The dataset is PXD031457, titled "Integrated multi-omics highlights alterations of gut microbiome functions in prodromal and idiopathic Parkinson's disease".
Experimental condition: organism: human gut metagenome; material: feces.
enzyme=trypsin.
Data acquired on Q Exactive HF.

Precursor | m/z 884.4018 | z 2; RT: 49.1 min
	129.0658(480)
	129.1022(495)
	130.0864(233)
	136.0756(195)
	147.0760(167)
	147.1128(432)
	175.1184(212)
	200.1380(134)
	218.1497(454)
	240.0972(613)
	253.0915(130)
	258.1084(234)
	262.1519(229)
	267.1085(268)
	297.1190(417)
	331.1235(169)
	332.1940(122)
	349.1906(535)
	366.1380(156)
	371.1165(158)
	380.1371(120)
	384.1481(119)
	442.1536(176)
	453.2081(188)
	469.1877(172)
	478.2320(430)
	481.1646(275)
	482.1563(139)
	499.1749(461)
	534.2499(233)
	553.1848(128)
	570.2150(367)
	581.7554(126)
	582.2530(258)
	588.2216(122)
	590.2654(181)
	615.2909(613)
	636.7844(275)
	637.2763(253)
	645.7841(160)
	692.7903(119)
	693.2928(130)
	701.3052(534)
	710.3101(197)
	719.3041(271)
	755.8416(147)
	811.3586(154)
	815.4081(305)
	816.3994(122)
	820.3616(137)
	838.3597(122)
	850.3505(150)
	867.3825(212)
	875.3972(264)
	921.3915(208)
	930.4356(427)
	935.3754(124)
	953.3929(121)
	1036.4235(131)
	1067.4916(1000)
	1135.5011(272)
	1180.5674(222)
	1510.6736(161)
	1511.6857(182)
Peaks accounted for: 129.1022: y1-H2O, 130.0864: y1-NH3, 147.1128: y1, 200.1380: y2-H2O, 218.1497: y2, 240.0972: b2-H2O, 253.0915: int(HD), 258.1084: b2, 267.1085: int(HE), 297.1190: b3-H2O, 331.1235: int(GSDA), 349.1906: y3, 384.1481: b4-H2O, 453.2081: int(HDTV), 469.1877: int(HEMA), 478.2320: y4, 499.1749: b5-H2O, 534.2499: y9^2, 570.2150: b6-H2O, 588.2216: b6, 615.2909: y5, 636.7844: b12-H2O^2, 637.2763: b12-NH3^2, 645.7841: b12^2, 701.3052: b7, 710.3101: b13^2, 755.8416: y14^2, 811.3586: b15^2, 815.4081: y7, 820.3616: b8-H2O, 838.3597: b8, 875.3972: p-H2O^2, 930.4356: y8, 935.3754: b9-H2O, 953.3929: b9, 1036.4235: b10-H2O, 1067.4916: y9, 1135.5011: b11-H2O, 1180.5674: y10, 1510.6736: y14, 1511.6857: y14 M+1
Sequence: EQGSDAIHDTVHEMAK [near certain]
Molecular formula: C72H114N22O28S | Theoretical neutral mass: 1766.7894 Da | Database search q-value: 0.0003 | Order taken from the database: E1-Q2, G3-A6, T10-V11